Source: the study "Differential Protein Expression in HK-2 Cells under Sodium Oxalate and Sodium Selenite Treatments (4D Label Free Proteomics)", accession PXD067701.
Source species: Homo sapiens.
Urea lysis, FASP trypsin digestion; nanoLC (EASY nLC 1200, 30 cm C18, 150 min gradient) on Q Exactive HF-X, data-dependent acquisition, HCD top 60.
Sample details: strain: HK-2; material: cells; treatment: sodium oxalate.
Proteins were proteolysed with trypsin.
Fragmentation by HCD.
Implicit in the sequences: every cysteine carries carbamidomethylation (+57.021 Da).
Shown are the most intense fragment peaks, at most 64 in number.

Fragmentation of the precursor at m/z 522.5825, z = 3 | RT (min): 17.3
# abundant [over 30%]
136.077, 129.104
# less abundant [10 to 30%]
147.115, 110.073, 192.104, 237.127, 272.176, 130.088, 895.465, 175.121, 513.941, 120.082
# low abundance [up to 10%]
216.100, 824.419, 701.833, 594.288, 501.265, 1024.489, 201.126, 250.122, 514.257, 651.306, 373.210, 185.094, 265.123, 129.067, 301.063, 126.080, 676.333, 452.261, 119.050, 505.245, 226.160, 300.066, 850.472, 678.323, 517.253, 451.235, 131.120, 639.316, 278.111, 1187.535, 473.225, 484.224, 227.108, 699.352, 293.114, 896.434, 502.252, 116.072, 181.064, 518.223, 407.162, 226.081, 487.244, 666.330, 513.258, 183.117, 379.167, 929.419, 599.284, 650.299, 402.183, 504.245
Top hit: YTNYEAGKDDYVK (confidence 99%)
PTMs: none; Theoretical neutral mass: 1564.7046 Da; Protein match: Glutathione S-transferase P (GSTP1, P09211); Residues: 109-121; Protein's organism: Homo sapiens; Observed mass: 1564.726 Da; Specificity: one end was not made by the enzyme
Assignments: 129.10 y1-H2O, 130.09 y1-NH3, 136.08 Imm-Y, 147.12 y1, 237.13 a2, 265.12 b2, 379.17 b3, 407.16 int NYE, 504.25 y9-NH3²⁺, 594.29 y10²⁺, 639.32 y5, 651.31 y11²⁺, 701.83 y12²⁺, 824.42 y7, 895.47 y8, 1024.49 y9, 1187.54 y10